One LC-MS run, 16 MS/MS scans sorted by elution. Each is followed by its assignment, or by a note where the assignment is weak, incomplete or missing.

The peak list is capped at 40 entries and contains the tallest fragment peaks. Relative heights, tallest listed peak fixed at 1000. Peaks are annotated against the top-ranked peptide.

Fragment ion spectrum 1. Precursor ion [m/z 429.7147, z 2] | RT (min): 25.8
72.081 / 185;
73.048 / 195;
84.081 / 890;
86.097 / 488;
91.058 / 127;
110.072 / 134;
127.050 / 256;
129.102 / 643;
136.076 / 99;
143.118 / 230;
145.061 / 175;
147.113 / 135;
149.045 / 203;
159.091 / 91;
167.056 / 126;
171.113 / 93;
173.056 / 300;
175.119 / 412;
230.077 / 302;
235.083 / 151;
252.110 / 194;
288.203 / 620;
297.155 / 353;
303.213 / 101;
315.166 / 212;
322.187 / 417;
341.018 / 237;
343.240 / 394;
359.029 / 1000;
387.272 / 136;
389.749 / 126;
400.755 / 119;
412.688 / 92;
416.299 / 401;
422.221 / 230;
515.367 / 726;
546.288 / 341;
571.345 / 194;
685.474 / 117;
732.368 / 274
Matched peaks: {"175.119": "y1 +R", "322.187": "y2 +F", "252.110": "b2 +NH", "422.221": "b4 +GI", "235.083": "b2-NH3", "86.097": "imm L/I", "110.072": "imm H"}
Putative peptide: NHGIN[Deamidated]FR (0.95)

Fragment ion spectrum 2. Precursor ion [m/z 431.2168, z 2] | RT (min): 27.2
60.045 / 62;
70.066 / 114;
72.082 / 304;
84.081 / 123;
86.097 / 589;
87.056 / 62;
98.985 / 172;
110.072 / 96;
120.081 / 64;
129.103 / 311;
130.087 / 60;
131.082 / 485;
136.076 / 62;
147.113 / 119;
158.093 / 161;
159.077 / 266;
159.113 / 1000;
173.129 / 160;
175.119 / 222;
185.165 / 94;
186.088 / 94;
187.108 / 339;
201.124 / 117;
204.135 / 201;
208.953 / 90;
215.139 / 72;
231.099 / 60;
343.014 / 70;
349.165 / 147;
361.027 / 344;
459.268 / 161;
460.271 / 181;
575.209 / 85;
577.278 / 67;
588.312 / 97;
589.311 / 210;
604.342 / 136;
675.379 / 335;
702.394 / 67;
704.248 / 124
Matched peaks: {"175.119": "y1 +R", "349.165": "y2 +C[Propionamide]", "577.278": "y4 +ID", "186.088": "b2 +NA", "87.056": "a1", "158.093": "a2", "72.082": "imm V", "86.097": "imm L/I"}
Putative peptide: NAVIDC[Propionamide]R (0.65); else anything else (0.35)

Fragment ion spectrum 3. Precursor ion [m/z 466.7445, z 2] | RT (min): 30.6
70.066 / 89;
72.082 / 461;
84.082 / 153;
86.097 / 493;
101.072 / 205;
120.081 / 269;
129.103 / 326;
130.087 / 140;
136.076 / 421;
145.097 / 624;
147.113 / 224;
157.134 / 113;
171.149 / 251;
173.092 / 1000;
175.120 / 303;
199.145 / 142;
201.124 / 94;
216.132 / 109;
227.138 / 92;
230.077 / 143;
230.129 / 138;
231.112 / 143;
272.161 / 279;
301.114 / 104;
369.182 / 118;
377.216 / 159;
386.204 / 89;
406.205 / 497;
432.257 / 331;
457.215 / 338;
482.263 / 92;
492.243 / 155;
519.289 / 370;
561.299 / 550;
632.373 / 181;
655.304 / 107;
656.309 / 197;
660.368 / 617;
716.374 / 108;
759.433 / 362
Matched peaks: {"175.120": "y1 +R", "406.205": "y4 +GSS", "519.289": "y5 +I", "632.373": "y6 +L", "301.114": "b3 +AN[Deamidated]N", "86.097": "imm L/I"}
Putative peptide: AN[Deamidated]NLIGSSR (0.90); else ANN[Deamidated]LIGSSR (0.10)
The site of the modification is ambiguous.

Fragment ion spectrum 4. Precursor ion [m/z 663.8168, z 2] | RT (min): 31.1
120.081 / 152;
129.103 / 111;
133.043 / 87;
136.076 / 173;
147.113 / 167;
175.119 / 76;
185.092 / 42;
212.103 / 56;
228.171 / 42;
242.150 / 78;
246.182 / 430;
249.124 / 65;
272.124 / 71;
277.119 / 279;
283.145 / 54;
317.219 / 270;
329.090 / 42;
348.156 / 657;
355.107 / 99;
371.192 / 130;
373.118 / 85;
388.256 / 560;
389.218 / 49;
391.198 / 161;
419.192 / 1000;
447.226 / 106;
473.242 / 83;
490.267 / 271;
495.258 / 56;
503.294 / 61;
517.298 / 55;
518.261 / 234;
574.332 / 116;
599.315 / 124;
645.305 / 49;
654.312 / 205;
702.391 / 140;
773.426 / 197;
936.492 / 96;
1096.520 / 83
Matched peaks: {"175.119": "y1 +R", "503.294": "y4 +SQI", "574.332": "y5 +A", "702.391": "y6 +Q", "773.426": "y7 +A", "936.492": "y8 +Y", "1096.520": "y9 +C[Carbamidomethyl]", "212.103": "b2-H2O", "373.118": "b3-NH3", "654.312": "parent-H2O 2+", "133.043": "imm C(cam)", "136.076": "imm Y"}
Putative peptide: QTC[Carbamidomethyl]YAQASQIR with an M+1 precursor (0.99)

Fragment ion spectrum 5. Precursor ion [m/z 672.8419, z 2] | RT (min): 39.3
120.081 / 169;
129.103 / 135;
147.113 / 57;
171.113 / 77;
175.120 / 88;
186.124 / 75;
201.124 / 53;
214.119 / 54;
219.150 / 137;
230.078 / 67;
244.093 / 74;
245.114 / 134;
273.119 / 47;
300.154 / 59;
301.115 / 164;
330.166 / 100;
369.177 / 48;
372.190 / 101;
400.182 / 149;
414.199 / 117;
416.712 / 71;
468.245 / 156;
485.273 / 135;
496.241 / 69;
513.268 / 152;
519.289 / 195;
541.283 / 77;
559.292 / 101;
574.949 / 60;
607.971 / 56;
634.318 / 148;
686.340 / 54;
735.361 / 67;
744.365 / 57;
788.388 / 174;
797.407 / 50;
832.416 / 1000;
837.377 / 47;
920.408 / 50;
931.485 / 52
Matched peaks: {"175.120": "y1 +R", "519.289": "y5", "634.318": "y6 +N[Deamidated]", "735.361": "y7 +T", "832.416": "y8 +P", "416.712": "y8 2+", "931.485": "y9 +V", "171.113": "b2 +IG", "300.154": "b3 +E", "414.199": "b4 +N", "513.268": "b5 +V", "496.241": "b5-NH3", "485.273": "a5", "186.124": "NV-CO internal", "201.124": "VT internal", "214.119": "NV internal", "244.093": "EN internal", "301.115": "GEN internal", "400.182": "GENV internal"}
Putative peptide: IGENVPTN[Deamidated]GVTSR (0.99)

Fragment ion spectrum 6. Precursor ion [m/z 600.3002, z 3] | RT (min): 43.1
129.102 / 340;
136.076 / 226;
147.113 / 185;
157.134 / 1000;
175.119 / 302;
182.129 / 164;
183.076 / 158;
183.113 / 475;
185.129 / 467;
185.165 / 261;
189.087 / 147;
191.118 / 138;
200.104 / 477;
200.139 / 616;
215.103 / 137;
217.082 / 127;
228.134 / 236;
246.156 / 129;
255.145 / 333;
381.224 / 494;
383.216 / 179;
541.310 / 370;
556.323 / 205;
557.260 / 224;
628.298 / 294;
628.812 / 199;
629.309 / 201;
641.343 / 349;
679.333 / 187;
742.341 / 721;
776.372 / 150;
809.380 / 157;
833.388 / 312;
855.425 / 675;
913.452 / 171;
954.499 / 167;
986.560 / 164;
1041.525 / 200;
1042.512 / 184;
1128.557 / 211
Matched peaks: {"147.113": "y1 +K", "381.224": "y3 +PH", "191.118": "y3 2+", "641.343": "y5 +PY", "913.452": "y8 +GTN", "185.129": "b2 +AI", "1042.512": "b10", "129.102": "y1-H2O", "157.134": "a2", "136.076": "imm Y"}
Putative peptide: AIAQLEEEGTNPYPHK with an M+2 precursor (0.80); else anything else (0.20)

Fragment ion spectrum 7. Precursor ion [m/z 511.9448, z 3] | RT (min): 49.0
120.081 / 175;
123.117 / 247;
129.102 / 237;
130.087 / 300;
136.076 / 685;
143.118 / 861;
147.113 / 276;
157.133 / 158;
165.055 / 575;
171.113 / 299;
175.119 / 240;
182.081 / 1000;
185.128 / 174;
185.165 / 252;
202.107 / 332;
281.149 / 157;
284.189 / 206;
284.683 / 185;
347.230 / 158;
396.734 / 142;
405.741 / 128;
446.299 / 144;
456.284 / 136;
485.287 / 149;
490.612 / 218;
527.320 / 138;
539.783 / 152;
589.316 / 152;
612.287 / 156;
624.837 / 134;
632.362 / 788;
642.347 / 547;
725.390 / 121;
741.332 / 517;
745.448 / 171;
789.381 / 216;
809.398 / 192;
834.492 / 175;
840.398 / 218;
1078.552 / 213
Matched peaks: {"147.113": "y1 +K", "347.230": "y3 +SI", "446.299": "y4 +V", "632.362": "y6 +GE", "745.448": "y7 +I", "1078.552": "y10 +ADM[Oxidation]", "539.783": "y10 2+", "456.284": "b4", "527.320": "b5 +A", "642.347": "b6 +D", "789.381": "b7 +M[Oxidation]", "129.102": "y1-H2O", "130.087": "y1-NH3", "490.612": "parent-CH4SO 3+"}
Putative peptide: AK[Methyl]ELADM[Oxidation]IGEVSIK (0.60); else AKE[Methyl]LADM[Oxidation]IGEVSIK (0.25); else anything else (0.15)
The site of the modification is ambiguous.

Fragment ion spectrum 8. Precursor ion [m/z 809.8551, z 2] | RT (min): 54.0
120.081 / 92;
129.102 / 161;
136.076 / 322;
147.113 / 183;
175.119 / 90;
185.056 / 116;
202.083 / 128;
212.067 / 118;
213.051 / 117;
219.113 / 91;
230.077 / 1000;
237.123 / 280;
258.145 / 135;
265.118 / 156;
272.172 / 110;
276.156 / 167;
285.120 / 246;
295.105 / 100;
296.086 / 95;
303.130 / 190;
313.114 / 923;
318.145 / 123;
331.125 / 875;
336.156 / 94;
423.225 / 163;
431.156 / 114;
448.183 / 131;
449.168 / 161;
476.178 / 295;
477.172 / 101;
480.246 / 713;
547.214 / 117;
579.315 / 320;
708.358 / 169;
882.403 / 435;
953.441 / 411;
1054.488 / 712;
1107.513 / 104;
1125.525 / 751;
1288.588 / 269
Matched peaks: {"147.113": "y1 +K", "276.156": "y2 +E", "423.225": "y3 +F", "480.246": "y4 +G", "579.315": "y5 +V", "708.358": "y6 +E", "882.403": "y7 +C[Propionamide]", "953.441": "y8 +A", "1054.488": "y9 +T", "1125.525": "y10 +A", "1288.588": "y11 +Y", "230.077": "b2 +DN", "331.125": "b3 +T", "129.102": "y1-H2O", "258.145": "y2-H2O", "1107.513": "y10-H2O", "212.067": "b2-H2O", "213.051": "b2-NH3", "313.114": "b3-H2O", "476.178": "b4-H2O", "547.214": "b5-H2O", "202.083": "a2", "303.130": "a3", "237.123": "TY-CO internal", "265.118": "TY internal", "318.145": "TYA-H2O internal", "336.156": "TYA internal", "120.081": "imm F", "136.076": "imm Y"}
Putative peptide: DNTYATAC[Propionamide]EVGFEK (0.90)

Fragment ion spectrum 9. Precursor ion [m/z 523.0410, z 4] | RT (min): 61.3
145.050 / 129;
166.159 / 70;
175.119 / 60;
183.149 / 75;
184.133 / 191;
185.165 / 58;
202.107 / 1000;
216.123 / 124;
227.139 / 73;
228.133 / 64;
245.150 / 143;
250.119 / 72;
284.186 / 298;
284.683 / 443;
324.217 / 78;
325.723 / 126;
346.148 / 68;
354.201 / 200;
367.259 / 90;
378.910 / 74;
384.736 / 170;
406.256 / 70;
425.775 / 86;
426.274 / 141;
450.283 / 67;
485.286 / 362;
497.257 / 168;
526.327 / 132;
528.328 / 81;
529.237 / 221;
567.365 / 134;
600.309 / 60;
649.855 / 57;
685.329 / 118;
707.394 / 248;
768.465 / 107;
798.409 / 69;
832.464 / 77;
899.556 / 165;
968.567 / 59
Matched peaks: {"899.556": "y8", "450.283": "y8 2+", "529.237": "b5", "685.329": "b7 +VG", "798.409": "b8 +L"}
Putative peptide: REEGGVGLLN[Deamidated]YPLVSDIKK with an M+1 precursor (0.40); else anything else (0.60)

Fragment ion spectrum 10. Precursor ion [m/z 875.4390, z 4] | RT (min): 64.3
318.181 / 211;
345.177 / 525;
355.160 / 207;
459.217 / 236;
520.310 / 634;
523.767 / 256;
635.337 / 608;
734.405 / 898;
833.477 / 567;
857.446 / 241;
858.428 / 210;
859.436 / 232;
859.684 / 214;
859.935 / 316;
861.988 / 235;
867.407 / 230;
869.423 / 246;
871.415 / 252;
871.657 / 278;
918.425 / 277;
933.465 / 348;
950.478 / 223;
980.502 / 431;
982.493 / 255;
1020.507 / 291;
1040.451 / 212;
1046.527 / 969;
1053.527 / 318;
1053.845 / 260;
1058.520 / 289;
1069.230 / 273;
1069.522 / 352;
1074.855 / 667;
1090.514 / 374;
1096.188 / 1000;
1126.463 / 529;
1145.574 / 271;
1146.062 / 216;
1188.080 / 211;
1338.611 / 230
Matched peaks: {"520.310": "y5", "635.337": "y6 +D", "734.405": "y7 +V", "833.477": "y8 +V", "980.502": "y9 +M[Oxidation]", "1096.188": "y30 3+", "1145.574": "b21 2+", "859.436": "parent-CH4SO 4+", "318.181": "FGI internal", "859.684": "parent-CH4SO 4+ M+1", "859.935": "parent-CH4SO 4+ M+2"}
Putative peptide: VINDNFGIKEALM[Dioxidation]TTVHAMTATQM[Oxidation]VVDGTSKK (0.15); else VINDNFGIKEALMTTVHAM[Dioxidation]TATQM[Oxidation]VVDGTSKK (0.15); else VINDNFGIKEALM[Dioxidation]TTVHAM[Oxidation]TATQMVVDGTSKK (0.05); else anything else (0.65)
The site of the modification is ambiguous.

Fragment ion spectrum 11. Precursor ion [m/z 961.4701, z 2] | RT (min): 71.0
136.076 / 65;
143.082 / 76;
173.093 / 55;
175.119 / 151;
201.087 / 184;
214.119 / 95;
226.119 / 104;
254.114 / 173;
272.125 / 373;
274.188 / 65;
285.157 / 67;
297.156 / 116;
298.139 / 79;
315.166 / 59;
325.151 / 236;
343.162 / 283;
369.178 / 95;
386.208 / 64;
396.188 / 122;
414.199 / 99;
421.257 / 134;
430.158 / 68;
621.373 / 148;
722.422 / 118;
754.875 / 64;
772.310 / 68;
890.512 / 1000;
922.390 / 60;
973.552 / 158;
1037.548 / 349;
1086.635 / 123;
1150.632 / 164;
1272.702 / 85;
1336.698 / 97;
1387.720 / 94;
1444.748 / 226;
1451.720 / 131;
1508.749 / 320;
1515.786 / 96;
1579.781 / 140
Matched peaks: {"175.119": "y1 +R", "274.188": "y2 +V", "421.257": "y3 +F", "621.373": "y5 +SL", "722.422": "y6 +T", "890.512": "y8 +PA", "1037.548": "y9 +M[Oxidation]", "1150.632": "y10 +I", "1336.698": "y12 +GE", "1451.720": "y13 +N[Deamidated]", "1508.749": "y14 +G", "754.875": "y14 2+", "1579.781": "y15 +A", "201.087": "b2 +EA", "272.125": "b3 +A", "343.162": "b4 +A", "414.199": "b5 +A", "772.310": "b9", "973.552": "y9-CH4SO", "1086.635": "y10-CH4SO", "1272.702": "y12-CH4SO", "1387.720": "y13-CH4SO", "1444.748": "y14-CH4SO", "1515.786": "y15-CH4SO", "254.114": "b3-H2O", "325.151": "b4-H2O", "396.188": "b5-H2O", "173.093": "a2", "315.166": "a4", "143.082": "AA internal", "214.119": "AAA internal", "285.157": "AAAA internal"}
Putative peptide: EAAAAGN[Deamidated]GEIM[Oxidation]PATSLFVR (0.99)

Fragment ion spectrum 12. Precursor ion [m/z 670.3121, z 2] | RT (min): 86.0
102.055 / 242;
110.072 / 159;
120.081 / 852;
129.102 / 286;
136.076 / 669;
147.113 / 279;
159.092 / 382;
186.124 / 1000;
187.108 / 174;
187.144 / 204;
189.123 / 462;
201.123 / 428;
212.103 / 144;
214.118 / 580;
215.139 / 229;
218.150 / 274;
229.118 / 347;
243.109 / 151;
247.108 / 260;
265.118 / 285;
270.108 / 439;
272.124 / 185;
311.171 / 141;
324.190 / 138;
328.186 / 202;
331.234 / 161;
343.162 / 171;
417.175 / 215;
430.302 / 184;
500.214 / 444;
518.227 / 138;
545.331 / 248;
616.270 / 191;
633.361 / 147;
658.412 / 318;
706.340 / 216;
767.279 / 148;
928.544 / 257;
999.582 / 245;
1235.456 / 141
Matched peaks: {"189.123": "y2 +LG", "706.340": "y7", "214.118": "b2 +NV", "343.162": "b3 +E", "616.270": "b6-H2O", "186.124": "a2", "270.108": "PGD internal", "417.175": "FPGD internal", "518.227": "PGDFT internal", "102.055": "imm E", "120.081": "imm F"}
Putative peptide: NVEGSFPGDFTLG (0.80); else anything else (0.20)

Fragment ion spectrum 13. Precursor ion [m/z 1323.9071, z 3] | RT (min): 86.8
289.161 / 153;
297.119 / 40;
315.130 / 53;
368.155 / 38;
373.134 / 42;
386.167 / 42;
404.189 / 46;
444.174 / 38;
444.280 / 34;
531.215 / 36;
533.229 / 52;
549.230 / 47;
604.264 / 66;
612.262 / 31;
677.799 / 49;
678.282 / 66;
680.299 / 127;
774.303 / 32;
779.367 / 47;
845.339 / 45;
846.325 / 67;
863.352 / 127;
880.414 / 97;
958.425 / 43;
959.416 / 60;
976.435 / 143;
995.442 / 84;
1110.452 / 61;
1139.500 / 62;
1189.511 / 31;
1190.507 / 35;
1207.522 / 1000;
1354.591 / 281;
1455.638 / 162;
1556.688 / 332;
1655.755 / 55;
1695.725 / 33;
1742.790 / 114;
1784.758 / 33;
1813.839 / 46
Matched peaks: {"289.161": "y2 +NR", "404.189": "y3 +D", "533.229": "y4 +E", "680.299": "y5 +F", "779.367": "y6 +V", "880.414": "y7 +T", "995.442": "y8 +D", "1207.522": "y10 +PD", "604.264": "y10 2+", "1354.591": "y11 +F", "677.799": "y11 2+", "1455.638": "y12 +T", "1556.688": "y13 +T", "1655.755": "y14 +V", "1742.790": "y15 +S", "315.130": "b3 +ENA", "386.167": "b4 +A", "549.230": "b5 +Y", "863.352": "b9", "976.435": "b10 +I", "1139.500": "b11 +Y", "1784.758": "b18", "1189.511": "y10-H2O", "297.119": "b3-H2O", "368.155": "b4-H2O", "531.215": "b5-H2O", "774.303": "b8-H2O", "845.339": "b9-H2O", "846.325": "b9-NH3", "958.425": "b10-H2O", "959.416": "b10-NH3", "1695.725": "b17-H2O", "373.134": "AN[Deamidated]GE internal", "1190.507": "y10-H2O M+1"}
Putative peptide: ENAAYEGGAIYTDDGSVAN[Deamidated]GEAASVTTFPDDTVFEDNR (0.90)

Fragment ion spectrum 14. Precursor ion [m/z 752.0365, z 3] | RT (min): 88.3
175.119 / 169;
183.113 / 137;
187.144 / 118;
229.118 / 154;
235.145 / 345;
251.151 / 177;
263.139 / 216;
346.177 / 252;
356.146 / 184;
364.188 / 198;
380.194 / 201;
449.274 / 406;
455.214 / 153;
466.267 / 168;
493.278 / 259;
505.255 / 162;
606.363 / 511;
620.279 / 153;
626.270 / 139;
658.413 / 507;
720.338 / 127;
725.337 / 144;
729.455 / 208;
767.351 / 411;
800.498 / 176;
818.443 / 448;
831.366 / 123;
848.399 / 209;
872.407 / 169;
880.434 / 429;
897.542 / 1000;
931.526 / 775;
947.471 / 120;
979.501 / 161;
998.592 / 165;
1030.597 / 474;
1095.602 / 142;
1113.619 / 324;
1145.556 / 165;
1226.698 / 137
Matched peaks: {"720.338": "y6", "848.399": "y7 +Q", "947.471": "y8 +V", "263.139": "b2 +YV", "364.188": "b3 +T", "831.366": "y7-NH3", "767.351": "y13-NH3 2+", "346.177": "b3-H2O", "235.145": "a2"}
Putative peptide: YVTIPEEVLDM[Oxidation]VQEEDLSK with an M+1 precursor (0.85); else anything else (0.15)

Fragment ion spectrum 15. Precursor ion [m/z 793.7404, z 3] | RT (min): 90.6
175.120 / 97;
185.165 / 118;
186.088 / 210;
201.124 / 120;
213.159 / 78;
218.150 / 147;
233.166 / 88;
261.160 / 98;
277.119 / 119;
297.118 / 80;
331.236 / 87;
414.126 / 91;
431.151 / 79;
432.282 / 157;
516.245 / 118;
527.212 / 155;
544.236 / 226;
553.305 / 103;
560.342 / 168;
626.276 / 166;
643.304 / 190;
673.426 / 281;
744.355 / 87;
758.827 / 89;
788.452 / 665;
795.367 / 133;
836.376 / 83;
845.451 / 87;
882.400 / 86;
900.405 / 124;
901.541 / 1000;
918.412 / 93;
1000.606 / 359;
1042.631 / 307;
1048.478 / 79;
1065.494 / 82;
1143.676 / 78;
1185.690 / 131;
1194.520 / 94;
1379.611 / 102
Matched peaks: {"218.150": "y2 +AK", "331.236": "y3 +L", "432.282": "y4 +T", "560.342": "y5 +Q", "673.426": "y6 +I", "788.452": "y7 +D", "901.541": "y8 +I", "1000.606": "y9 +V", "1185.690": "y11 +GQ", "431.151": "b4", "544.236": "b5 +I", "643.304": "b6 +V", "744.355": "b7 +T", "918.412": "b9 +SS", "1065.494": "b10 +F", "1194.520": "b11 +E", "1379.611": "b13 +GQ", "201.124": "y2-NH3", "414.126": "b4-NH3", "527.212": "b5-NH3", "626.276": "b6-NH3", "900.405": "b9-H2O", "516.245": "a5", "185.165": "IV-CO internal", "186.088": "GQ internal", "213.159": "IV internal", "277.119": "FE internal"}
Putative peptide: SN[Deamidated]NNIVTSSFEGQVIDIQTLAK (0.65); else SNN[Deamidated]NIVTSSFEGQVIDIQTLAK (0.25); else SNNN[Deamidated]IVTSSFEGQVIDIQTLAK (0.10)
The site of the modification is ambiguous.

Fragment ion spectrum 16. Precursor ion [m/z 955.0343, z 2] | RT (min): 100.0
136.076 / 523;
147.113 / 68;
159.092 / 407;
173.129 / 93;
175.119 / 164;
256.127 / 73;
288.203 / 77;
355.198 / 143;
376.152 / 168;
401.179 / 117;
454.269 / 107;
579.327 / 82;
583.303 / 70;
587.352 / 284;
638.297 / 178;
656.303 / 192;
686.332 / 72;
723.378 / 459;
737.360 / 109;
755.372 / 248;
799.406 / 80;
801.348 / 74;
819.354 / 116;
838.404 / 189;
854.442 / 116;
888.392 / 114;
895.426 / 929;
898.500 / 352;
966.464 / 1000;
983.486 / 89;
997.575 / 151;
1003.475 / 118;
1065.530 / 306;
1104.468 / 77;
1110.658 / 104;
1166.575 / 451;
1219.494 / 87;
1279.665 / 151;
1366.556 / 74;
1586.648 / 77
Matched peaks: {"175.119": "y1 +R", "587.352": "y5", "898.500": "y8 +PVD", "997.575": "y9 +V", "1110.658": "y10 +L", "686.332": "b7", "799.406": "b8 +L"}
Putative peptide: GDVN[Deamidated]SVLLLVPVDPITTR (0.65); else anything else (0.35)

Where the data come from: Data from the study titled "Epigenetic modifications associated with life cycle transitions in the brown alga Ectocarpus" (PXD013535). The sample derives from Ectocarpus siliculosus. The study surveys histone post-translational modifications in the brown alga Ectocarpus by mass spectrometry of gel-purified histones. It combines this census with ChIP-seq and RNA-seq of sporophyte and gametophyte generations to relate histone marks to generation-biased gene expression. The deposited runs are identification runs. Sample details: strain: Ec32; material: histones from isolated nuclei; extract: acid-extracted histones, SDS-PAGE gel band, protease digest. Digestion: trypsin. Fragment spectra were generated by HCD and measured on Q Exactive HF-X.